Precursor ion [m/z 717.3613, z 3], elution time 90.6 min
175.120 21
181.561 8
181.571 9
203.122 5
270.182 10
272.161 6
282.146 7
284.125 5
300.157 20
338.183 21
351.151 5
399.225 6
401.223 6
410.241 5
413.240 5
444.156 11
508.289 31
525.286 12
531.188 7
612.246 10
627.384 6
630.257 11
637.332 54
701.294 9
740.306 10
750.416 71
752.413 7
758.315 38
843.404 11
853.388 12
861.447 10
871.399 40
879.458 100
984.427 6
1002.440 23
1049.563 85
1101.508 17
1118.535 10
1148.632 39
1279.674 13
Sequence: C[+57.0215]PDASVAGLMVK[+42.0106]EIEK[+42.0106]YR [strong]
Mods: carbamidomethylation on C1, acetylation on K12 and acetylation on K16 | Elemental formula: C93H152N24O30S2 | Monoisotopic mass: 2149.0548 Da | Mass error: +3.4 ppm | Explained intensity: 93% | Backbone bonds with an ion: 14 of 17 | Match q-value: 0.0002 | From protein: Chorismate synthase ARO2 (ARO2, P28777) | Precursor neutral mass: 2149.062 Da
Matched peaks: 175.120: y1, 270.182: int VK[+42.0106], 272.161: int K[+42.0106]E-CO, 282.146: int K[+42.0106]E-H2O, 284.125: int PDA, 300.157: int K[+42.0106]E, 338.183: y2, 399.225: int VK[+42.0106]E, 401.223: int MVK[+42.0106], 413.240: int K[+42.0106]EI, 444.156: b4, 508.289: y3, 525.286: y7^2+, 531.188: b5, 612.246: b6-H2O, 630.257: b6, 637.332: y4, 701.294: b7, 740.306: b8-H2O, 750.416: y5, 758.315: b8, 843.404: a9, 853.388: b9-H2O, 861.447: y6-H2O, 871.399: b9, 879.458: y6, 984.427: b10-H2O, 1002.440: b10, 1049.563: y7, 1101.508: b11, 1148.632: y8, 1279.674: y9

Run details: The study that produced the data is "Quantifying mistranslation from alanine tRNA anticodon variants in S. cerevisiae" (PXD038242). This sample is of Saccharomyces cerevisiae origin. The study measures how much alanine is wrongly incorporated into yeast proteins when cells express one of 57 alanine tRNAs with altered anticodons. Each strain carries a single-copy plasmid with one tRNA variant under doxycycline induction, and the proteome is analysed by LC-MS/MS to detect substitutions of the codon-specified amino acid by alanine. Sample conditions: material: cells; medium: medium lacking leucine and uracil. The protein sample was treated with trypsin for digestion. Fragment spectra were generated by HCD and measured on Orbitrap Eclipse.